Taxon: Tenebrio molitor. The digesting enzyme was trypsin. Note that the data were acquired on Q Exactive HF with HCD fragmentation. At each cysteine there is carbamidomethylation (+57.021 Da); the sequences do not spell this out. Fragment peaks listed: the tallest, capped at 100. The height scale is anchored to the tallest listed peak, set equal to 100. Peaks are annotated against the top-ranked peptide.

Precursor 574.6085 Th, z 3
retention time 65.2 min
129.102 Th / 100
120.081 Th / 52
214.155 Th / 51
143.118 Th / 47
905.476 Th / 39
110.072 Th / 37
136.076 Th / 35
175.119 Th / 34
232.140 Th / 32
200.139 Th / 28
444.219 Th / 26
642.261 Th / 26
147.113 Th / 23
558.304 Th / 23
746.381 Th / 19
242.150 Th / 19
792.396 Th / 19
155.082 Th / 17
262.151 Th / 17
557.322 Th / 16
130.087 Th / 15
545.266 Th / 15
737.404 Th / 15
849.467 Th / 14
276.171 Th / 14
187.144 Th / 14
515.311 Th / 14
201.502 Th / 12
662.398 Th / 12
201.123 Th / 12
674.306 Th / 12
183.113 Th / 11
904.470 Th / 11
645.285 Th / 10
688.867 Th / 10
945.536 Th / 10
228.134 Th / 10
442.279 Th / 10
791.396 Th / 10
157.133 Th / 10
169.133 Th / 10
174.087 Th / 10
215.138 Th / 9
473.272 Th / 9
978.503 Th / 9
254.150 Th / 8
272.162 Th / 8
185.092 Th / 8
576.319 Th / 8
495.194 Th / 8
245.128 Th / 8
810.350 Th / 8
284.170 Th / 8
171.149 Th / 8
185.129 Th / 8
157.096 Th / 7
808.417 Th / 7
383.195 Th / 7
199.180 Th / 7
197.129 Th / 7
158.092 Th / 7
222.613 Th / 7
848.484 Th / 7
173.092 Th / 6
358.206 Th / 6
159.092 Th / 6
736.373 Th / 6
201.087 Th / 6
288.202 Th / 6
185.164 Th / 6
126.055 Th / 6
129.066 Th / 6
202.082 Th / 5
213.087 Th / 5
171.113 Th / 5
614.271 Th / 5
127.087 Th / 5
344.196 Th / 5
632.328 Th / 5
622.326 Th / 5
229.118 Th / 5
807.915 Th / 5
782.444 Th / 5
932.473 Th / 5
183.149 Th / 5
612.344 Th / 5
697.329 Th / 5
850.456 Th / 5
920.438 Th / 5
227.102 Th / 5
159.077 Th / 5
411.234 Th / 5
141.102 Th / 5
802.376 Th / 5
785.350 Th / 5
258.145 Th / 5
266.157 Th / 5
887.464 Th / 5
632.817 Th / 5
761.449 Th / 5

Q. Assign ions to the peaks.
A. 120.081 = immonium F | 158.092 = y1-NH3 | 174.087 = y3 2+ | 175.119 = y1 | 222.613 = y4 2+ | 232.140 = y2 | 276.171 = b2 | 444.219 = y4 | 545.266 = y5 | 674.306 = y6 | 785.350 = y7-NH3 | 802.376 = y7

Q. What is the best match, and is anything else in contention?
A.
1. FKPGVEFDQETPDGR - 99%

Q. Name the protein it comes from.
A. Fatty acid-binding protein, muscle (GEV33_010106, A0A8J6HDJ3), residues 67 to 81.

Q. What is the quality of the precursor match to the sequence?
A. Referenced to the computed m/z of 574.6092, the error is -1.2 ppm.

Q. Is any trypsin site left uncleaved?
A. Missed sites: 0.

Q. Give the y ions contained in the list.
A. y1, y2, y3, y4, y5, y6 and y7.